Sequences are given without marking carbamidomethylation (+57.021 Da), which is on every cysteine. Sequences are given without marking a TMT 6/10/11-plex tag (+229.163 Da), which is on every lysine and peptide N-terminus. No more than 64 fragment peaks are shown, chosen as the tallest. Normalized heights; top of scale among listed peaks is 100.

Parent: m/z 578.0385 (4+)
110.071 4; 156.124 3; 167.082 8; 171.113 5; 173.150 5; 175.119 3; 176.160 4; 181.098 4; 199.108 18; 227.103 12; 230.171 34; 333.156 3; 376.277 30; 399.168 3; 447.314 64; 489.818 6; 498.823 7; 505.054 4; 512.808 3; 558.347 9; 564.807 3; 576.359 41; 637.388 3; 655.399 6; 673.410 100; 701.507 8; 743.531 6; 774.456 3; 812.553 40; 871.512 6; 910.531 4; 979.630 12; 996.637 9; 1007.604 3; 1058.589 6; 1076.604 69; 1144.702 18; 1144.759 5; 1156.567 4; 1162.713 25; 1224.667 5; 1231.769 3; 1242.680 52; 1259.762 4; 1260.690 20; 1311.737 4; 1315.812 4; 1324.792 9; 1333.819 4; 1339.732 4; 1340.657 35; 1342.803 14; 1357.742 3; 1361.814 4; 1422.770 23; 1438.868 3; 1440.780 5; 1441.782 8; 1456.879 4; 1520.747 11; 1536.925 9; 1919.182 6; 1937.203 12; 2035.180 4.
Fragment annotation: 376.277 y1 +K, 447.314 y2 +A, 576.359 y3 +E, 673.410 y4 +P, 774.456 y5 +T, 871.512 y6 +P, 743.531 b2 +KR, 910.531 b3 +S(+79.97), 558.347 y3-H2O, 655.399 y4-H2O, 812.553 b3-H3PO4, 1076.604 b5-H3PO4, 1156.567 b5-H2O, 1340.657 b7-H3PO4, 171.113 PT-CO internal, 181.098 PT-H2O internal, 199.108 PT internal, 227.103 PE internal, 230.171 intact tag
Peptide: KRS(+79.97)PS(+79.97)PS(+79.97)PTPEAK
Probability correct: 80%
Could also be: KRS(+79.97)PSPS(+79.97)PT(+79.97)PEAK (confidence 15%)
Positional isomers that this scan does not fully resolve.
Protein: SWI/SNF complex subunit SMARCC2 (SMARCC2, Q8TAQ2)
Measured neutral mass: 2308.125 Da

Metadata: The sample was taken from Homo sapiens. Conditions of this sample: strain: iPSC line with NKX2-1 GFP and SFTPC tdTomato reporters; material: iPSC-derived alveolar epithelial type 2 cells; genotype: doxycycline-inducible KRAS G12D in AAVS1; extract: phosphopeptide enrichment; tmt mix: doxycycline vs vehicle. Proteins were subjected to digestion with trypsin. Recorded on Q Exactive HF-X. Fragments with a clear isotope pattern were recalculated as singly charged ions.